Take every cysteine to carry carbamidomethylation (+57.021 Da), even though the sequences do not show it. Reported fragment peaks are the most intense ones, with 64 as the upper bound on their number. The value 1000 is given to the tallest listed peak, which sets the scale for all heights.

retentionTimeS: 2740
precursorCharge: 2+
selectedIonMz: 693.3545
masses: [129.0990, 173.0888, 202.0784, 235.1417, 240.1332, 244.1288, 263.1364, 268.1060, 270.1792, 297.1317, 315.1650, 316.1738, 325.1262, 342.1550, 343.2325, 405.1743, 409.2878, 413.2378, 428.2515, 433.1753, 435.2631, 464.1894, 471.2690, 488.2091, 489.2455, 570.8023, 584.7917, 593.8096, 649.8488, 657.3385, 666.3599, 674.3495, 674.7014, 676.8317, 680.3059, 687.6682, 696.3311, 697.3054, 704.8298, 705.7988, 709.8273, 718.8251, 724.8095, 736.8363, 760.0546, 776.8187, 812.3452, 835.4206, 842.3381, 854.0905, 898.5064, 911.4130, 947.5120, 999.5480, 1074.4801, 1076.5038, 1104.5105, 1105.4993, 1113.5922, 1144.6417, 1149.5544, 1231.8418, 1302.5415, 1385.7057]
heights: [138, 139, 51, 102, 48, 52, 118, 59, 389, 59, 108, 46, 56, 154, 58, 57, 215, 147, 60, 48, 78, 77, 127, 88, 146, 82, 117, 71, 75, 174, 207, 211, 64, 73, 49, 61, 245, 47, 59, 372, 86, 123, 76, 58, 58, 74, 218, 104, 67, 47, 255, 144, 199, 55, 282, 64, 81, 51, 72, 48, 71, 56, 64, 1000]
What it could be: {"SNANTPEEAIIAR": "90%"}
Modifications: none | Molecular formula: C57H96N18O22 | Mass error: -0.2 ppm | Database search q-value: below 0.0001 | Protein's organism: Cuniculiplasma divulgatum | Precursor neutral mass: 1384.694 Da
Fragment matches:
  1385.7057 precursor
  898.5064 y8
  488.2091 b5
  649.8488 y12++
  1113.5922 y10
  999.5480 y9
  202.0784 b2

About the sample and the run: The sample was sourced from Cuniculiplasma divulgatum. The sample: strain: S5 (JCM 30642T); material: cells; medium: modified DSMZ medium 88. Cleaved with trypsin.